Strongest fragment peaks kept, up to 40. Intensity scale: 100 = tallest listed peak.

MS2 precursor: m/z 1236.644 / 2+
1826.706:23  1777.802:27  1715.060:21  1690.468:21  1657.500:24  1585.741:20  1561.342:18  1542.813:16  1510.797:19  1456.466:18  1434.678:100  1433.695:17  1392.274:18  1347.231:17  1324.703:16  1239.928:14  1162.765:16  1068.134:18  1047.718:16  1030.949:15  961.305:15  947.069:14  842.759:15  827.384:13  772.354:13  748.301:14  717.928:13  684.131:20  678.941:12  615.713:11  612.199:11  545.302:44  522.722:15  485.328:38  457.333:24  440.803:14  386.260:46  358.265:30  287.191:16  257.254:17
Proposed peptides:
1. (+229.16)-GVVPLAGTDGESTTQGLDGLAER 90%
Modified residues: a TMT 6/10/11-plex tag on the N-terminus; Formula: C101[13C]4H175N28[15N]O39; Theoretical neutral mass: 2471.2707 Da; Source protein: fructose-bisphosphate aldolase (G5D8W3); Precursor neutral mass: 2471.273 Da; Order not shown by the fragments: P4-L5, A6-D9, G10-D18, G19-R23
Ion assignments: b1 (287.191), a2 (358.265), b2 (386.260), a3 (457.333), b3 (485.328), y5 (545.302), y14 (1433.695), y18 (1777.802)

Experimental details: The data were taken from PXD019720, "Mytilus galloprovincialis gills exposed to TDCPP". The analysed material came from Mytilus galloprovincialis. Recorded for this sample: run type: fraction series; material: gills; mixed conditions: control, solvent control (acetone) and TDCPP 10 µg/L at 7 and 28 days; extract: high pH reversed-phase peptide fraction; fraction: fraction 3. Cleavage enzyme: trypsin. The instrument used was LTQ Orbitrap Elite.